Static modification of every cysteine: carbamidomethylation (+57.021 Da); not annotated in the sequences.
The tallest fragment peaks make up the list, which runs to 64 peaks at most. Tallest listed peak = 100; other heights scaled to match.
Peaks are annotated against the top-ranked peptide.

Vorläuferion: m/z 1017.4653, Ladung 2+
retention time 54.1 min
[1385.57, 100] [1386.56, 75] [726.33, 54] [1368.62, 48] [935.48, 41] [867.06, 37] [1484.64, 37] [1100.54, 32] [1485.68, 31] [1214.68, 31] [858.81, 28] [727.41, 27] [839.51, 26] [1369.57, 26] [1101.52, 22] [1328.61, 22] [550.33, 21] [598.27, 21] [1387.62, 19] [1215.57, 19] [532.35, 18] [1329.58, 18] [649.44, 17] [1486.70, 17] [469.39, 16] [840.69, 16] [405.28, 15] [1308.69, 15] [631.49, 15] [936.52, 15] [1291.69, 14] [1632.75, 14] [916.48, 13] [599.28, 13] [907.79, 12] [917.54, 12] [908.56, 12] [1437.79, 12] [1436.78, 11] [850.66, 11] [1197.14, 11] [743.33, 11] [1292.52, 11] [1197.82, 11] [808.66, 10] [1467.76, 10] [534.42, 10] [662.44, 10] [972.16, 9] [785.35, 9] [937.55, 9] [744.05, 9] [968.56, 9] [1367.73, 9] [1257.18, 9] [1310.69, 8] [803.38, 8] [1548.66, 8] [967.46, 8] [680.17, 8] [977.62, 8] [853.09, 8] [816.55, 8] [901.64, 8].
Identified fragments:
y(3): 469.39
b(5)-18: 532.35
b(5): 550.33
y(4): 598.27
b(6): 649.44
y(5): 726.33
y(5) isotope: 727.41
b(8)-17: 803.38
y(13)(2+): 816.55
y(6): 839.51
y(6) isotope: 840.69
y(14)(2+): 867.06
b(9)-18 or y(15)(2+): 916.48
y(8): 1100.54
y(8) isotope: 1101.52
y(9): 1214.68
y(9) isotope: 1215.57
b(12)-17: 1291.69
b(12)-17 isotope: 1292.52
b(12): 1308.69
y(10): 1328.61
y(10) isotope: 1329.58
y(11)-17: 1368.62
y(11)-17 isotope: 1369.57
y(11): 1385.57
y(11) isotope: 1386.56
b(13): 1436.78
b(13) isotope: 1437.79
y(12): 1484.64
y(12) isotope: 1485.68
b(14)-17: 1548.66
Assignment: MAVTFVGNNTCIQEM[+15.9949]FR
Probability: 99%
Other contenders: none found
PTMs: oxidation on M15
Molecular formula: C86H136N24O27S3
Precursor mass error: -0.4 ppm
Intensity explained: 67%
Cleavages seen: 11 of 16
Precursor neutral mass: 2032.916 Da

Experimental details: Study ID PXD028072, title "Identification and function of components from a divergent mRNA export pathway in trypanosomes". Origin (species): Trypanosoma cruzi Dm28c. The sample: strain: Dm28c; genotype: wild type. Enzyme: trypsin. Instrument = LTQ Orbitrap XL ETD. Fragment masses are of low resolution, good to about 0.5 m/z.